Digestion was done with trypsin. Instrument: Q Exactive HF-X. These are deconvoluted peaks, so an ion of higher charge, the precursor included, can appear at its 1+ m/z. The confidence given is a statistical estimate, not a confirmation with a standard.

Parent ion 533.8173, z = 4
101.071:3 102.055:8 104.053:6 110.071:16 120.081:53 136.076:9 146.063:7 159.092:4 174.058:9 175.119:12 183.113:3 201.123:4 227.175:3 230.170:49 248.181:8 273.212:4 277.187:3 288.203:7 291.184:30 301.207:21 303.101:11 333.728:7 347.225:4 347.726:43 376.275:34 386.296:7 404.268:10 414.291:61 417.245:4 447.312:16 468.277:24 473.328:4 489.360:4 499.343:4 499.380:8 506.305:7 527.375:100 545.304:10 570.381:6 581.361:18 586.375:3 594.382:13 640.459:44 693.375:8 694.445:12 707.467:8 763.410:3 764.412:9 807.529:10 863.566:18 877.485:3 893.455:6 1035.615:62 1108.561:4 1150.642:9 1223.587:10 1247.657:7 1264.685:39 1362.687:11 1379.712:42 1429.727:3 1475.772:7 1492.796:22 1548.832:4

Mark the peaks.
| m/z | ion |
|---|---|
| 376.275 | y(1) +K[TMT6plex] |
| 447.312 | y(2) +A |
| 594.382 | y(3) +F |
| 707.467 | y(4) +L |
| 863.566 | y(5) +R |
| 1035.615 | y(7) +GD |
| 1150.642 | y(8) +D |
| 1264.685 | y(9) +N |
| 1379.712 | y(10) +D |
| 1492.796 | y(11) +L |
| 301.207 | b(1) +[TMT6plex]-A |
| 414.291 | b(2) +I |
| 527.375 | b(3) +L |
| 640.459 | b(4) +I |
| 1247.657 | y(9)-NH3 |
| 1362.687 | y(10)-NH3 |
| 1475.772 | y(11)-NH3 |
| 273.212 | a(1) |
| 386.296 | a(2) |
| 499.380 | a(3) |
| 227.175 | int IL |
| 120.081 | imm. F |
| 230.170 | intact tag |

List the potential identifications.
1. [TMT6plex]-AILILDNDGDRLFAK[TMT6plex] (confidence 0.99)